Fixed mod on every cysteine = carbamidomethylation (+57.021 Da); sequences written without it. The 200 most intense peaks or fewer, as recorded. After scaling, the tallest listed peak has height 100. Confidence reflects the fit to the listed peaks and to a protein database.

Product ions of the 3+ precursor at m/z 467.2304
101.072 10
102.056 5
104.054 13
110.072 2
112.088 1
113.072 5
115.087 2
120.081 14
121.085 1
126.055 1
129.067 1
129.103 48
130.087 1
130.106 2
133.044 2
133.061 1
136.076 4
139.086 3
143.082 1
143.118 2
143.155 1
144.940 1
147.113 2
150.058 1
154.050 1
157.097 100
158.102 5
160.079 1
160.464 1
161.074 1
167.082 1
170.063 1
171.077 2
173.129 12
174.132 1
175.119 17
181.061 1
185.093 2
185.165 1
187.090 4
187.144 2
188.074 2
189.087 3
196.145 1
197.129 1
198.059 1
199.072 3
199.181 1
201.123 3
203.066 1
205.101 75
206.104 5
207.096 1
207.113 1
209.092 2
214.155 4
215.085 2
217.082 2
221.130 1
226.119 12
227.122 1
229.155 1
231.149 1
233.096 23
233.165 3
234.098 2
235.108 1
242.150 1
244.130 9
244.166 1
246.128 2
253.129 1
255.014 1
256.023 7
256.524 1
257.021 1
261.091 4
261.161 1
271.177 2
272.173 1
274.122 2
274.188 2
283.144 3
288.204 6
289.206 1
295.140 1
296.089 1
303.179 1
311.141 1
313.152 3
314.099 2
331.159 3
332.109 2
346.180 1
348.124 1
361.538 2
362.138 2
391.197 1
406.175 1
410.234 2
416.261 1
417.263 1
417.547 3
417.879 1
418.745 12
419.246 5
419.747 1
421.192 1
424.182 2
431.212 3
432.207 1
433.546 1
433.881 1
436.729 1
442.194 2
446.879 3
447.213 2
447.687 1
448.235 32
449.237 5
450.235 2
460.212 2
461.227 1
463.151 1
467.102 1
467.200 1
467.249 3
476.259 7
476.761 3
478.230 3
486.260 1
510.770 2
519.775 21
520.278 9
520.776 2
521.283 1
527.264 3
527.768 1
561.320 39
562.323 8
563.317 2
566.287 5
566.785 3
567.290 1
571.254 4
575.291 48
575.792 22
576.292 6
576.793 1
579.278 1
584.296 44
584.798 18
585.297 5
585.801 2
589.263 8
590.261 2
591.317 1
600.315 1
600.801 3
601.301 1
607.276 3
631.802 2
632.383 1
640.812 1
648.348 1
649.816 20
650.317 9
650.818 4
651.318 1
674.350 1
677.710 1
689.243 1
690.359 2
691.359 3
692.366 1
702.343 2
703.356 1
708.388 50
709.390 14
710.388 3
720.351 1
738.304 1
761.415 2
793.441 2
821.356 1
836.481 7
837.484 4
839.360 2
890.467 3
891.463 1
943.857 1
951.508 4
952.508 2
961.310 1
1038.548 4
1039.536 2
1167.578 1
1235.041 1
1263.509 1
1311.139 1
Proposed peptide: TMESDKFICIR
Reliability: high, 99%
Mods: only the fixed ones | Monoisotopic mass: 1398.6636 Da | Error: +4.1 ppm | Intensity explained: 64% | Bonds covered: 10 of 10 | Observed mass: 1398.669 Da | Residues whose order the peaks leave open: none
Explained peaks: immonium E (102.056); immonium M (104.054); immonium R-NH3 (112.088); immonium F (120.081); immonium F 13C (121.085); immonium C(cam) (133.044); y1 (175.119); internal-ES-CO (189.087); internal-ES-H2O (199.072); internal-SD (203.066); a2 (205.101); a2 13C (206.104); b2-H2O (215.085); internal-ES (217.082); b2 (233.096); internal-FI-CO (233.165); b2 13C (234.098); internal-DK (244.130); internal-IC-CO (246.128); internal-ME (261.091); internal-FI (261.161); y2-NH3 (271.177); internal-IC (274.122); y2 (288.204); y2 13C (289.206); internal-SDK-H2O (313.152); internal-ESD-H2O (314.099); internal-SDK (331.159); internal-ESD (332.109); y5-NH3++ (346.180); internal-MES (348.124); b3 (362.138); internal-DKF (391.197); y6-NH3++ (410.234); y6++ (418.745); y6++ 13C (419.246); y6++ 13C2 (419.747); internal-FIC (421.192); y3-NH3 (431.212); y10+++ (433.546); y10+++ 13C (433.881); y3 (448.235); y3 13C (449.237); precursor-H2O+++ (461.227); internal-MESD (463.151); y7++ (476.259); y7++ 13C (476.761); internal-SDKF (478.230); y8-H2O++ (510.770); y8++ (519.775); y8++ 13C (520.278); y8++ 13C2 (520.776); y4 (561.320); y4 13C (562.323); y9-H2O++ (575.291); y9-H2O++ 13C (575.792); y9-H2O++ 13C2 (576.292); y9-H2O++ 13C3 (576.793); y9++ (584.296); y9++ 13C (584.798); y9++ 13C2 (585.297); y9++ 13C3 (585.801); y10-H2O++ (640.812); y10++ (649.816); y10++ 13C (650.317); y10++ 13C2 (650.818); y10++ 13C3 (651.318); y5-NH3 (691.359); y5-NH3 13C (692.366); y5 (708.388); y5 13C (709.390); y5 13C2 (710.388); b7-H2O (821.356); y6 (836.481); y6 13C (837.484); b7 (839.360); y7 (951.508); y7 13C (952.508); y8 (1038.548); y9 (1167.578)

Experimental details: The origin of the sample is Homo sapiens. Tandem mass spectra were obtained by HCD.